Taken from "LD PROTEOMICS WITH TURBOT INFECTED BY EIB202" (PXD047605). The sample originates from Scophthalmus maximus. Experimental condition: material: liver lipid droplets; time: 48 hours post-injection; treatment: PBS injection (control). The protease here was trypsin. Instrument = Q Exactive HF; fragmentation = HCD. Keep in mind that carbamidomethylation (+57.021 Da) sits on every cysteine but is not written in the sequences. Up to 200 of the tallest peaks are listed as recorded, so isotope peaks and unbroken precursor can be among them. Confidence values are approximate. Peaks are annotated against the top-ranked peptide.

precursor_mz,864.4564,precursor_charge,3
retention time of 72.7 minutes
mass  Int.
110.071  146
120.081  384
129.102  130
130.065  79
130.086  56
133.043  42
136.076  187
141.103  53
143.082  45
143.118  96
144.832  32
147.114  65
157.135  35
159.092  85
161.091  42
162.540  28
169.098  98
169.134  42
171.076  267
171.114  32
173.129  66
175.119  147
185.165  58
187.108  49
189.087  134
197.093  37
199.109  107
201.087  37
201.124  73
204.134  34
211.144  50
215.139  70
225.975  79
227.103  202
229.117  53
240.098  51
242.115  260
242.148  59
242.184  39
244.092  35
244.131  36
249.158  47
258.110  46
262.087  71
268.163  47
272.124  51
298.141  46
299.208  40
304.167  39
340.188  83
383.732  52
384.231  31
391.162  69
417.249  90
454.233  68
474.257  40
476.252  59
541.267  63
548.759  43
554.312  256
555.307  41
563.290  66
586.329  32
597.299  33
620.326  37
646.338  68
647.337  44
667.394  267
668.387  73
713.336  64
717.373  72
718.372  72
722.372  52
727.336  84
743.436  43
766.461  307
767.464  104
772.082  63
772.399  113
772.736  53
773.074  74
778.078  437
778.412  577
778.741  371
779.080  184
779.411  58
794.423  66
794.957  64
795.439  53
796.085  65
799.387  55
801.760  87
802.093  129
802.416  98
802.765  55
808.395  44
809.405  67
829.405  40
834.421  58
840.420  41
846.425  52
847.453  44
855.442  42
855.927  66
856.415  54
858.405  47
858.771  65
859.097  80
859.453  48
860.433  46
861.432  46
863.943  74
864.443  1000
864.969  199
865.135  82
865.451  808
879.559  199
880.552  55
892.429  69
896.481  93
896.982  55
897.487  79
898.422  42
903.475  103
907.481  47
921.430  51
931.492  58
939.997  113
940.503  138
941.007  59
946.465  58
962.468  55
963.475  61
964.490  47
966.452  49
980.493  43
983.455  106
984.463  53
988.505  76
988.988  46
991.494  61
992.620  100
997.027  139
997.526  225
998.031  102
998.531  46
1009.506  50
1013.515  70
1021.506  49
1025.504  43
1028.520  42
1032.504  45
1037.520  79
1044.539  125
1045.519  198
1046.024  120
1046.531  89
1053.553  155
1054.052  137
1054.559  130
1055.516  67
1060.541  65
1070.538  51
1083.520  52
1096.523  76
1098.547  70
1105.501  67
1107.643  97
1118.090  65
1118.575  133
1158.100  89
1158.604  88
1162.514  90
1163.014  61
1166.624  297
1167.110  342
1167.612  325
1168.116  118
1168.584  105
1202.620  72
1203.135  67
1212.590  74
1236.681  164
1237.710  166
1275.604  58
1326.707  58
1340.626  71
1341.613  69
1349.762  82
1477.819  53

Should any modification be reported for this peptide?
No modification to report.

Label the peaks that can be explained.
175.12,y1
304.17,y2
417.25,y3
554.31,y4
667.39,y5
766.46,y6
383.73,y6++
992.62,y8
1107.64,y9
1236.68,y10
1349.76,y11
1477.82,y12
896.48,y15++
940.00,y16++
997.03,y17++
1053.55,y18++
1118.09,y19++
1166.62,y20++
778.08,y20+++
801.76,y21+++
189.09,b2
713.34,b7
859.45,y14-NH3++
931.49,y16-NH3++
988.51,y17-NH3++
1044.54,y18-H2O++
1158.10,y20-NH3++
171.08,b2-H2O
242.12,b3-H2O
161.09,a2
858.77,precursor-NH3+++
864.44,precursor+++
298.14,int. APE
340.19,int. PEL
454.23,int. PELN
110.07,imm H
384.23,y6++ isotope
767.46,y6 isotope
778.41,y20+++ isotope
778.74,y20+++ 2nd isotope
779.08,y20+++ 3rd isotope
802.09,y21+++ isotope
896.98,y15++ isotope
897.49,y15++ 2nd isotope
940.50,y16++ isotope
941.01,y16++ 2nd isotope
997.53,y17++ isotope
998.03,y17++ 2nd isotope
998.53,y17++ 3rd isotope
1054.05,y18++ isotope
1054.56,y18++ 2nd isotope
1158.60,y20-NH3++ isotope

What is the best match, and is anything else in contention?
STAPELNSGEQQIEDILVLHLER, 0.90